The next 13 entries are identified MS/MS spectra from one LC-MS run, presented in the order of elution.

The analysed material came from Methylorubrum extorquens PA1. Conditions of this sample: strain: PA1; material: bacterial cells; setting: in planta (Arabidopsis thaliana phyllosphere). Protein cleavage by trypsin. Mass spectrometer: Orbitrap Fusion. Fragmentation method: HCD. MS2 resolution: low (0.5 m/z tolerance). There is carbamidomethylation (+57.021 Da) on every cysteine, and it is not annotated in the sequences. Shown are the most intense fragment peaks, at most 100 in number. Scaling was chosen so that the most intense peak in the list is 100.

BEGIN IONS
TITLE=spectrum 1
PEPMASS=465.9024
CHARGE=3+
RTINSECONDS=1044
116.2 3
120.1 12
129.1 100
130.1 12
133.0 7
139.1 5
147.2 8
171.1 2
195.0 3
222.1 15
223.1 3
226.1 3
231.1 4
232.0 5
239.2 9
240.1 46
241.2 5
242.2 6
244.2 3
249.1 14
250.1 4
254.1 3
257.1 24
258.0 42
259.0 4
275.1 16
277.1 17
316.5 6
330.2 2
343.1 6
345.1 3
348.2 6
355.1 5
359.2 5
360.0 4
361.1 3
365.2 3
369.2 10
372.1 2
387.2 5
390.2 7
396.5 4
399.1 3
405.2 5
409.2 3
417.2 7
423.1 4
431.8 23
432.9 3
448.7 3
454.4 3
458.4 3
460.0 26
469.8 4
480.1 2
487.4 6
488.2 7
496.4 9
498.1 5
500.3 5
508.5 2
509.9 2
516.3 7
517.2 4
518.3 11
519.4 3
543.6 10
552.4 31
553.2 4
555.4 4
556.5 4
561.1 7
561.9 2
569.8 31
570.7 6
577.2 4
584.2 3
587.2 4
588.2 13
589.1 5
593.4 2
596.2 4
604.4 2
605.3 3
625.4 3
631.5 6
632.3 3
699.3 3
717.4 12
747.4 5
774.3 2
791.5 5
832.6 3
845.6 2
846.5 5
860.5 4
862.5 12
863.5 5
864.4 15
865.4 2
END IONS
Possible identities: {"EKFEACLKDQK": "near certain, 99%"}
Marked peaks: 120.1 (imm(F)) | 129.1 (y_1-18) | 147.2 (y_1) | 240.1 (b_2-18) | 257.1 (y_2-18) | 258.0 (b_2) | 275.1 (y_2) | 390.2 (y_3) | 405.2 (b_3) | 431.8 (y_7^2) | 460.0 (p-18^3) | 496.4 (y_8^2) | 518.3 (y_4) | 519.4 (y_4+i) | 552.4 (b_9-18^2) | 569.8 (y_9^2) | 605.3 (b_5) | 862.5 (y_7) | 863.5 (y_7+i)

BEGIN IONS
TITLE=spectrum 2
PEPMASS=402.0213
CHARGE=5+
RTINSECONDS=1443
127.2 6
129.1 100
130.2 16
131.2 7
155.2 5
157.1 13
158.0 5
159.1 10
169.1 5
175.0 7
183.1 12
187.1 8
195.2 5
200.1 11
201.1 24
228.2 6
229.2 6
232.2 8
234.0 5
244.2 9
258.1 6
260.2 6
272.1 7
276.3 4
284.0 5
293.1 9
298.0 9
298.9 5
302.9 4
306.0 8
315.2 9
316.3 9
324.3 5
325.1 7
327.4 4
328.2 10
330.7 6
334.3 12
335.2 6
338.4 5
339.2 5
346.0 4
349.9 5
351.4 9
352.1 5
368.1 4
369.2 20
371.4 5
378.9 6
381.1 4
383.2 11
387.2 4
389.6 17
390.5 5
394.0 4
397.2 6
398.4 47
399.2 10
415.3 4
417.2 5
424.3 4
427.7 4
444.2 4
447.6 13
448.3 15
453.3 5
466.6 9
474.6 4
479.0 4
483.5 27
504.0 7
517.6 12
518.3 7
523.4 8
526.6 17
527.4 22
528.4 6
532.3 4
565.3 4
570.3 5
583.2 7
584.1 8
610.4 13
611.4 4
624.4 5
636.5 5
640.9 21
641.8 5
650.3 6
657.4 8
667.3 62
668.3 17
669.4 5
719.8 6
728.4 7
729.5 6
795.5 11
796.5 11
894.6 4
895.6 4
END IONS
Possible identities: {"IAKQEGVDLSAVKGSGPHGR": "near certain, 99%"}
Marked peaks: 232.2 (y_2) | 334.3 (y_7^2) | 369.2 (y_3) | 466.6 (b_14^3 or y_4) | 483.5 (y_10^2) | 523.4 (y_5) | 570.3 (b_5) | 610.4 (y_6) | 611.4 (y_6+i) | 640.9 (y_13^2) | 667.3 (y_7) | 668.3 (y_7+i) | 795.5 (y_8) | 894.6 (y_9)

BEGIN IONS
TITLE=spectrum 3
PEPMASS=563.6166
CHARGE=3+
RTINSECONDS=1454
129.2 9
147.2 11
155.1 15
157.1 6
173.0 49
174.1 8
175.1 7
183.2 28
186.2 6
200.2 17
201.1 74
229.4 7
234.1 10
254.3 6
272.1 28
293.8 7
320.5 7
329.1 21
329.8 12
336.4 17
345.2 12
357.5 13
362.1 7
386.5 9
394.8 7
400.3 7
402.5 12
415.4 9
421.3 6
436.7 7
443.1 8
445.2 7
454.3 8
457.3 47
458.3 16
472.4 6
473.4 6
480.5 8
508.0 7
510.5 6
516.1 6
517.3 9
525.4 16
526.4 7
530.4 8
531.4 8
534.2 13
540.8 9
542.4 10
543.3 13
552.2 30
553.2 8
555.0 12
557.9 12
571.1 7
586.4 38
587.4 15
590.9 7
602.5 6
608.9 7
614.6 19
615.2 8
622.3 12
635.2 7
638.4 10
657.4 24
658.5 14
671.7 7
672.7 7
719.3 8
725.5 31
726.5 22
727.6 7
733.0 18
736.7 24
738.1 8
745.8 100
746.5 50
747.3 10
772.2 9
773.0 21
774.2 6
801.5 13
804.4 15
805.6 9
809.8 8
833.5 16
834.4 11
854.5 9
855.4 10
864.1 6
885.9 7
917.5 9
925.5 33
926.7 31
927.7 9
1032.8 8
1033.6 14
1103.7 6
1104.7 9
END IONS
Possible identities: {"AQFDRGEIDAEGKPR": "near certain, 99%"}
Marked peaks: 200.2 (b_2) | 272.1 (y_2) | 293.8 (y_5^2) | 400.3 (y_3) | 445.2 (b_4-17) | 457.3 (y_4) | 458.3 (y_4+i) | 543.3 (b_10-18^2) | 552.2 (b_10^2) | 557.9 (p-18^3) | 586.4 (y_5) | 587.4 (y_5+i) | 614.6 (y_11^2) | 657.4 (y_6) | 745.8 (y_13^2) | 804.4 (b_7) | 805.6 (b_7+i) | 917.5 (b_8) | 1103.7 (b_10)

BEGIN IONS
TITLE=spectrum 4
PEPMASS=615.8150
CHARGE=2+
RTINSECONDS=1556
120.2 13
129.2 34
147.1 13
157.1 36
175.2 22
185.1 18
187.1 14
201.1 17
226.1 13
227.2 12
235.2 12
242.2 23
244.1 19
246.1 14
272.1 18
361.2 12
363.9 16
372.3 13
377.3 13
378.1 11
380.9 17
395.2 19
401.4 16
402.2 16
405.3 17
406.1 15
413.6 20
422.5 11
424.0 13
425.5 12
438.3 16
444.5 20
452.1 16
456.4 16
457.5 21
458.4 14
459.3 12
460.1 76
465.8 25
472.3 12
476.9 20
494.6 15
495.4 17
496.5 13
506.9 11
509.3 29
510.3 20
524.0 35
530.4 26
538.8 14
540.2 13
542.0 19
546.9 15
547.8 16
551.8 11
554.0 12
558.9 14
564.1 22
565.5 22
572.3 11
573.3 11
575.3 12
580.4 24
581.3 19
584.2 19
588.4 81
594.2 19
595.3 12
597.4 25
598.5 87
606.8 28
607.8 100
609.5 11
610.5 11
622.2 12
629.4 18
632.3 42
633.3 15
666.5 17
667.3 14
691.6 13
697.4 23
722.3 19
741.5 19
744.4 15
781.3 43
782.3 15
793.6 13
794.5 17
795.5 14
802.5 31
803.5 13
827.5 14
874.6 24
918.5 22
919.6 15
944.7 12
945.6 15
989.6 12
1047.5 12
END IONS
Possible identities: {"ALGAHDTINYR": "near certain, 99%"}
Marked peaks: 157.1 (a_2) | 175.2 (y_1) | 185.1 (b_2) | 242.2 (b_3) | 452.1 (y_3) | 460.1 (y_7^2) | 524.0 (y_9^2) | 565.5 (y_4 or b_6) | 607.8 (p-17^2) | 666.5 (y_5 or b_7) | 781.3 (y_6) | 782.3 (y_6+i) | 918.5 (y_7) | 919.6 (y_7+i) | 989.6 (y_8)

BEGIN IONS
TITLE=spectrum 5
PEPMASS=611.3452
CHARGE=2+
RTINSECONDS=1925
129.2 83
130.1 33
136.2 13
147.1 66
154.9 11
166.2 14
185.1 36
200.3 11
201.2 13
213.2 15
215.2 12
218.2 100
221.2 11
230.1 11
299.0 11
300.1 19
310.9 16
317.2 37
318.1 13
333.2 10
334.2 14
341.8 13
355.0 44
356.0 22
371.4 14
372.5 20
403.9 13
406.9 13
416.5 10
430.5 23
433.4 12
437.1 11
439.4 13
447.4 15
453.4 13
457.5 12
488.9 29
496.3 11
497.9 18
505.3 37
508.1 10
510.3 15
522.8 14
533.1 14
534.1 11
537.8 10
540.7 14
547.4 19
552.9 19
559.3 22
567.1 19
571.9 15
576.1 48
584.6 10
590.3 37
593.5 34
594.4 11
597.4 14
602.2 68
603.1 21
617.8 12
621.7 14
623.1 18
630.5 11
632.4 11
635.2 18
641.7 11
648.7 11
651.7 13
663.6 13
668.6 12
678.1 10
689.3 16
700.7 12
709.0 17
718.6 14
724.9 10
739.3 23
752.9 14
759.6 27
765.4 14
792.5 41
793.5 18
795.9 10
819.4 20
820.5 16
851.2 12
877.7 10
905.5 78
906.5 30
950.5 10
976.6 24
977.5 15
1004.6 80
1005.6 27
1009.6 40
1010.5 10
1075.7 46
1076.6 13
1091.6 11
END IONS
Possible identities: {"ITRYEELVAK": "near certain, 99%"}
Marked peaks: 129.2 (y_1-18) | 136.2 (imm(Y)) | 147.1 (y_1) | 200.3 (y_2-18) | 215.2 (b_2) | 218.2 (y_2) | 317.2 (y_3) | 371.4 (b_3) | 430.5 (y_4) | 559.3 (y_5) | 602.2 (p-18^2) | 792.5 (b_6) | 793.5 (b_6+i) | 905.5 (b_7) | 906.5 (b_7+i) | 1004.6 (b_8) | 1005.6 (b_8+i) | 1075.7 (b_9) | 1076.6 (b_9+i)

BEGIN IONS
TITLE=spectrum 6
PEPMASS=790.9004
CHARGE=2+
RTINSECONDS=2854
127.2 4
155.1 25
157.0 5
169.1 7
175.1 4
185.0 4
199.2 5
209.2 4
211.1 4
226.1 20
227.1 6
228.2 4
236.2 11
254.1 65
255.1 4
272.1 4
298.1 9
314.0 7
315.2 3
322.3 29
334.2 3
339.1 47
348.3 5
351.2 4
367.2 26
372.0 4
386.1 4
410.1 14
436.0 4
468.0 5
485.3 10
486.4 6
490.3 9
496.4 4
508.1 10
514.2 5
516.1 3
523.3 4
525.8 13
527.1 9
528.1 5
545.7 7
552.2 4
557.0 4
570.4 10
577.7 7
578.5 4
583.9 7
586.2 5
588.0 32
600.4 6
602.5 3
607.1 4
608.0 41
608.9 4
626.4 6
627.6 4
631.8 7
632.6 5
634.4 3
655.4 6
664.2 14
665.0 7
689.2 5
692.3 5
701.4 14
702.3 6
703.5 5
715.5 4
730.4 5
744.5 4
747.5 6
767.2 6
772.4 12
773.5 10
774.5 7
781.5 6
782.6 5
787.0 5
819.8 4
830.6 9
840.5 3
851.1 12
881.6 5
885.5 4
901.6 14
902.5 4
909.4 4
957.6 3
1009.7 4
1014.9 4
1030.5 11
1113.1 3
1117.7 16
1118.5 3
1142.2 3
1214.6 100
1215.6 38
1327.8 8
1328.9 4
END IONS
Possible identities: {"GPVLPSEAETDVNPR": "near certain, 99%"}
Marked peaks: 155.1 (b_2) | 175.1 (y_1) | 226.1 (a_3) | 236.2 (b_3-18) | 254.1 (b_3) | 367.2 (b_4) | 485.3 (y_4) | 523.3 (a_6) | 600.4 (y_5) | 608.0 (y_11^2) | 701.4 (y_6) | 702.3 (y_6+i) | 830.6 (y_7) | 901.6 (y_8) | 902.5 (y_8+i) | 1030.5 (y_9) | 1117.7 (y_10) | 1118.5 (y_10+i) | 1214.6 (y_11) | 1215.6 (y_11+i) | 1327.8 (y_12) | 1328.9 (y_12+i)

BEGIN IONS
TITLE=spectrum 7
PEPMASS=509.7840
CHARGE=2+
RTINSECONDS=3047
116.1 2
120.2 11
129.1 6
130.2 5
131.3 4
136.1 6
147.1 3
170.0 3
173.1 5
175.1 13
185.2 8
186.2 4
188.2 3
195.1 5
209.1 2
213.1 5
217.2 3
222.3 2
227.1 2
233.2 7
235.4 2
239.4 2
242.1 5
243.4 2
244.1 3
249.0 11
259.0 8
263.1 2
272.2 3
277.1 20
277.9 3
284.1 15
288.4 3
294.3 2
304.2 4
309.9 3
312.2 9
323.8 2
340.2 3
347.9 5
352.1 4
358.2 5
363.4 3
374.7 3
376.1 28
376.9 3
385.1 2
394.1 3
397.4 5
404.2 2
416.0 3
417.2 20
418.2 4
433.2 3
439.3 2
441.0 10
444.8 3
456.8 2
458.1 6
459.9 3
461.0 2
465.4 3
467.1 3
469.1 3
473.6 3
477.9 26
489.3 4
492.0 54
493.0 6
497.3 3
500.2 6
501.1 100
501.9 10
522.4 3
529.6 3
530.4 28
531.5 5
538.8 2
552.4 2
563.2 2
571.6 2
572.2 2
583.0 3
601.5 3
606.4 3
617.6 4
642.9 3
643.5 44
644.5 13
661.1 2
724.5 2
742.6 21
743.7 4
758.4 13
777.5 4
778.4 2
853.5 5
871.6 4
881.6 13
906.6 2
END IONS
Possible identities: {"M(+15.99)EVILLER": "near certain, 99%"}
Marked peaks: 175.1 (y_1) | 249.0 (a_2) | 259.0 (b_2-18) | 277.1 (b_2) | 304.2 (y_2) | 358.2 (b_3-18) | 376.1 (b_3) | 376.9 (b_3+i) | 417.2 (y_3) | 418.2 (y_3+i) | 489.3 (b_4) | 501.1 (p-18^2) | 530.4 (y_4) | 531.5 (y_4+i) | 643.5 (y_5) | 644.5 (y_5+i) | 724.5 (y_6-18) | 742.6 (y_6) | 743.7 (y_6+i) | 853.5 (y_7-18) | 871.6 (y_7)

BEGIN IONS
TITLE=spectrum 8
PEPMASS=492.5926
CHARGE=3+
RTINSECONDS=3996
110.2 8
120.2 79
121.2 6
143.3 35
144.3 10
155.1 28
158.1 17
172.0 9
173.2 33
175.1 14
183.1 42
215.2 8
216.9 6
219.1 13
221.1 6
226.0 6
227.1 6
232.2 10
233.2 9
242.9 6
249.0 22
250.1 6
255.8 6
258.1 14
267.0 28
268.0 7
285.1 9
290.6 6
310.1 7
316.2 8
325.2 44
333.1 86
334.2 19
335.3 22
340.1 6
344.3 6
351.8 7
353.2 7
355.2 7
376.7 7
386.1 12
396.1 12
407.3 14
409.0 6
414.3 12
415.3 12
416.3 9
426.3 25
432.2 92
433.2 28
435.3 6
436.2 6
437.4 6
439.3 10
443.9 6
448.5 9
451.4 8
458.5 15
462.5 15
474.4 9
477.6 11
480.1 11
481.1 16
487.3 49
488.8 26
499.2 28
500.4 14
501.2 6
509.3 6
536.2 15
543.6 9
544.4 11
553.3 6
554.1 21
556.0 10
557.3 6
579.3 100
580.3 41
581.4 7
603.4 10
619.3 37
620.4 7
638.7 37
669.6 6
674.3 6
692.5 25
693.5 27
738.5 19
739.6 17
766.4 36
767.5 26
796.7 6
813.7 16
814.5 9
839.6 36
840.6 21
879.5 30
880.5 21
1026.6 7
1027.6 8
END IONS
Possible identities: {"EAGIEHFIFVTGR": "near certain, 99%"}
Marked peaks: 110.2 (imm(H)) | 120.2 (imm(F)) | 173.2 (a_2) | 175.1 (y_1) | 183.1 (b_2-18) | 215.2 (y_2-17) | 232.2 (y_2) | 258.1 (b_3) | 316.2 (y_3-17) | 333.1 (y_3) | 353.2 (b_4-18) | 414.3 (y_4-18) | 415.3 (y_4-17) | 432.2 (y_4) | 433.2 (y_4+i) | 488.8 (y_8^2) | 553.3 (y_9^2) | 579.3 (y_5) | 580.3 (y_5+i) | 638.7 (y_11^2) | 692.5 (y_6) | 839.6 (y_7) | 840.6 (y_7+i)

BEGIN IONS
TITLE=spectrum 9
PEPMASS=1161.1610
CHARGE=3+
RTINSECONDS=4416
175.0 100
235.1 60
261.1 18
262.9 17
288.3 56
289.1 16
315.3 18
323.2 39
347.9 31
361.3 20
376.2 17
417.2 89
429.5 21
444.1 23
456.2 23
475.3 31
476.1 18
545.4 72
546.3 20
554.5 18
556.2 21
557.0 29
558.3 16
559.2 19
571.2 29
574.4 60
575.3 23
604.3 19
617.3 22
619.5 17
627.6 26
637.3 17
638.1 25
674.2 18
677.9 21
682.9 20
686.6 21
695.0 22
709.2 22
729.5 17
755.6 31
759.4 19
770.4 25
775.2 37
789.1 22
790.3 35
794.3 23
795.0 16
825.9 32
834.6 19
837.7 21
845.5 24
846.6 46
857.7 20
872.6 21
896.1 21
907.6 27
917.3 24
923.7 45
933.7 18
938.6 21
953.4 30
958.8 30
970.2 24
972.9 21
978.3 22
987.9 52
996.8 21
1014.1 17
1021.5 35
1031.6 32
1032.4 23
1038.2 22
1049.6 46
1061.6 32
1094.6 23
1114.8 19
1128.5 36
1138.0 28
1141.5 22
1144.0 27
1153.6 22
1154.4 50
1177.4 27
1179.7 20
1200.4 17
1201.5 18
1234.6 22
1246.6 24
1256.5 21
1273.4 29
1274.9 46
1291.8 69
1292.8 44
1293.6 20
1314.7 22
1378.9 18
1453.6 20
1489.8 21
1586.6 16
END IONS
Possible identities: {"EGATDPDSGSNPTDDGSIDM(+15.99)LVGGTDDATEQEIR": "very likely, 90%"}
Marked peaks: 175.0 (y_1) | 288.3 (y_2) | 417.2 (y_3) | 456.2 (b_5-18) | 545.4 (y_4) | 546.3 (y_4+i) | 571.2 (b_6) | 775.2 (y_6) | 825.9 (y_15^2) | 846.6 (y_7) | 907.6 (b_19-18^2) | 917.3 (b_10) | 1031.6 (b_11) | 1032.4 (b_11+i) | 1128.5 (b_12) | 1177.4 (y_10 or y_22^2) | 1234.6 (y_11) | 1291.8 (y_12) | 1292.8 (y_12+i)

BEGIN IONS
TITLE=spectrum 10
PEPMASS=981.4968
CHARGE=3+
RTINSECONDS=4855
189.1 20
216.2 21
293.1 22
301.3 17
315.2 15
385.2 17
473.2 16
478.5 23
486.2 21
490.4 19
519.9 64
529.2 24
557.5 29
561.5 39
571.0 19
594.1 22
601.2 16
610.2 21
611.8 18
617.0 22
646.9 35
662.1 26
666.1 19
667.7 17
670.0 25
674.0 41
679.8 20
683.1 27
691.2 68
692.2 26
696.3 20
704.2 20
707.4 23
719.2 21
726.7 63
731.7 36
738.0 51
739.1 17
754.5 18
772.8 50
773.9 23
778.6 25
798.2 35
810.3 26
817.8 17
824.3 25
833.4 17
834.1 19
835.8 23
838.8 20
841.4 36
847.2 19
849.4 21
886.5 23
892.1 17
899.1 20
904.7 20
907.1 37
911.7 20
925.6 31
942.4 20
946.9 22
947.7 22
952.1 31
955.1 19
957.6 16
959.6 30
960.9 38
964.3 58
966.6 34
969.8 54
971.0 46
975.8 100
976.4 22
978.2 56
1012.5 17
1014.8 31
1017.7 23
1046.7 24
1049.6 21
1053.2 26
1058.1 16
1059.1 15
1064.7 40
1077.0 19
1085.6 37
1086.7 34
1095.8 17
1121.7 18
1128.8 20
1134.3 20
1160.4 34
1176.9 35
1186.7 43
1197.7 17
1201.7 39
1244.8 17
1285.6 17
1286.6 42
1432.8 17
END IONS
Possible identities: {"IGDHTTNVAETIEYLVTGETPTAERPK": "near certain, 99%"}
Marked peaks: 519.9 (b_10^2) | 529.2 (y_4) | 594.1 (y_11^2) | 691.2 (b_13^2 or y_13-18^2) | 772.8 (b_14^2) | 798.2 (y_7) | 975.8 (p-18^3) | 1017.7 (y_18^2) | 1053.2 (y_19^2) | 1085.6 (y_10) | 1121.7 (b_21^2 or b_11-18) | 1186.7 (y_11) | 1285.6 (y_12)

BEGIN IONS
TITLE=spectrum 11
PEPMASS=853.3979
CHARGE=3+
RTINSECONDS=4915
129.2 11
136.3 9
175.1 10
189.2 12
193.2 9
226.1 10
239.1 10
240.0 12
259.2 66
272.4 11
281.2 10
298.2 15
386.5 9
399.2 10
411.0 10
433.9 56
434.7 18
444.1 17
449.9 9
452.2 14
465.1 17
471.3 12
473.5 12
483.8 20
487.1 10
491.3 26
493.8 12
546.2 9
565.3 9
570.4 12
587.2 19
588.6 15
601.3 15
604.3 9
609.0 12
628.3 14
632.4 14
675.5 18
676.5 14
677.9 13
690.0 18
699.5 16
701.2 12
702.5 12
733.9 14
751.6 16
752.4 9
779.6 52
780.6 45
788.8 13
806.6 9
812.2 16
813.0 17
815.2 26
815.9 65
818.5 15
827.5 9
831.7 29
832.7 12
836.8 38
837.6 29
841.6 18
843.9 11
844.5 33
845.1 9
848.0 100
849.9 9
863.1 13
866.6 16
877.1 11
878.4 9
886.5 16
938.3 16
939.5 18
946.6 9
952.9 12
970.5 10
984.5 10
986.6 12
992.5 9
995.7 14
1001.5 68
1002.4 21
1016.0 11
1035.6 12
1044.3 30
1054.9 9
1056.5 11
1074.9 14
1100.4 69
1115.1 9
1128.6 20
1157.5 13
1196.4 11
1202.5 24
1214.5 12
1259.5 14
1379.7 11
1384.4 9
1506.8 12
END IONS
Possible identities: {"DTVRDIADDVGGYAEDAYDRVSR": "near certain, 99%"}
Marked peaks: 175.1 (y_1) | 259.2 (y_4^2) | 298.2 (b_3-18) | 386.5 (b_7^2) | 433.9 (y_7^2) | 587.2 (b_5) | 632.4 (y_5) | 701.2 (y_12^2) | 779.6 (y_14^2) | 836.8 (y_15^2) | 866.6 (y_7) | 886.5 (b_8) | 986.6 (y_18^2) | 1001.5 (b_9) | 1002.4 (b_9+i) | 1044.3 (y_19^2) | 1100.4 (b_10) | 1157.5 (b_11) | 1214.5 (b_12)

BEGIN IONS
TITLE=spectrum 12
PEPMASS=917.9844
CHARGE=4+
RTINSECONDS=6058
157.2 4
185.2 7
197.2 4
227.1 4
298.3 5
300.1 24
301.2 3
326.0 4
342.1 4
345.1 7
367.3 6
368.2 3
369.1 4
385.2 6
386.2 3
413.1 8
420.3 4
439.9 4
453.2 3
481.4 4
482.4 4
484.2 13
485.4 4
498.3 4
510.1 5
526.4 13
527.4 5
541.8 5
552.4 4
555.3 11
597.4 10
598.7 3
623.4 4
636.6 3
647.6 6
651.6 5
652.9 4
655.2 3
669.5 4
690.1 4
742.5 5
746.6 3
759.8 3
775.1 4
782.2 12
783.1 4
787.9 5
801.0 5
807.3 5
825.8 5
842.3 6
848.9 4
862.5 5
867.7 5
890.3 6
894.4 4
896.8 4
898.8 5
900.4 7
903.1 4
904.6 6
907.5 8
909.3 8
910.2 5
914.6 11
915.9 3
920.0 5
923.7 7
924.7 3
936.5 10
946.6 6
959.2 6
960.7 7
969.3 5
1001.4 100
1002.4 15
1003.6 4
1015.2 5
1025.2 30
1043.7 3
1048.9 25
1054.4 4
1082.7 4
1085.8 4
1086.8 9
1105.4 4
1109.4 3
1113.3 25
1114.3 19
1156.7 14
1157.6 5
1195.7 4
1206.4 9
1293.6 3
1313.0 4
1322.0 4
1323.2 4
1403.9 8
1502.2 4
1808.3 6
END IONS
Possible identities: {"LADLLAAPVYGSSWPAHIPFPTAHPLWMGNLPTK": "near certain, 99%"}
Marked peaks: 157.2 (a_2) | 185.2 (b_2) | 300.1 (b_3) | 526.4 (b_5) | 527.4 (b_5+i) | 555.3 (y_5-17) | 597.4 (b_6) | 782.2 (y_14^2) | 946.6 (y_8) | 960.7 (y_17^2) | 1001.4 (y_27^3) | 1025.2 (y_28^3) | 1048.9 (y_29^3) | 1113.3 (y_20^2) | 1156.7 (y_10) | 1157.6 (y_10+i) | 1206.4 (y_21^2)

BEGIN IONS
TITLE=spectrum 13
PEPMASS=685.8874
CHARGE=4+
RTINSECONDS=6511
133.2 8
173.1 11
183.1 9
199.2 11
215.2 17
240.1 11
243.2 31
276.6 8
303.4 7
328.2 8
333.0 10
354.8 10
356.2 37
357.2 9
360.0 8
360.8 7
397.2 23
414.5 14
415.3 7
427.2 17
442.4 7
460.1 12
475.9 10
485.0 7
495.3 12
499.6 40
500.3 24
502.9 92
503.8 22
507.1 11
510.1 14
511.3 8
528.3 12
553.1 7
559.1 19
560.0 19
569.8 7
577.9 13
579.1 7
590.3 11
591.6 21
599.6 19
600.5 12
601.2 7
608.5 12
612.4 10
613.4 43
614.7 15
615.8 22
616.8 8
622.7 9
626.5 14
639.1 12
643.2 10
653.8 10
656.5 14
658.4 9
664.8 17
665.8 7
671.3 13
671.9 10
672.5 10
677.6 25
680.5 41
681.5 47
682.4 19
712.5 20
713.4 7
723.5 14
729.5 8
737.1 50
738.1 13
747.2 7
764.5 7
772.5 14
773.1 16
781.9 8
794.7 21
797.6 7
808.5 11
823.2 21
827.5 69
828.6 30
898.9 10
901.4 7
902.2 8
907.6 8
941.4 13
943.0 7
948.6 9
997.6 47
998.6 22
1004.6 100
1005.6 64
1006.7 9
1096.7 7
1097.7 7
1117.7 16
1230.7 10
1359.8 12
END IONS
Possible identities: {"RLDDLVDLGVTAIELLPLADFKGTR": "near certain, 99%"}
Marked peaks: 414.5 (b_7^2) | 499.6 (b_9^2) | 500.3 (b_4) | 502.9 (y_9^2) | 599.6 (b_11^2) | 601.2 (y_17^3) | 608.5 (y_5) | 613.4 (b_5) | 680.5 (y_12^2) | 681.5 (p-18^4) | 712.5 (b_6) | 713.4 (b_6+i) | 723.5 (y_6) | 737.1 (y_13^2) | 772.5 (y_14^2) | 823.2 (y_15^2) | 827.5 (b_7) | 828.6 (b_7+i) | 901.4 (y_17^2) | 907.6 (y_8) | 997.6 (b_9) | 998.6 (b_9+i) | 1004.6 (y_9) | 1005.6 (y_9+i) | 1096.7 (b_10) | 1117.7 (y_10) | 1230.7 (y_11) | 1359.8 (y_12)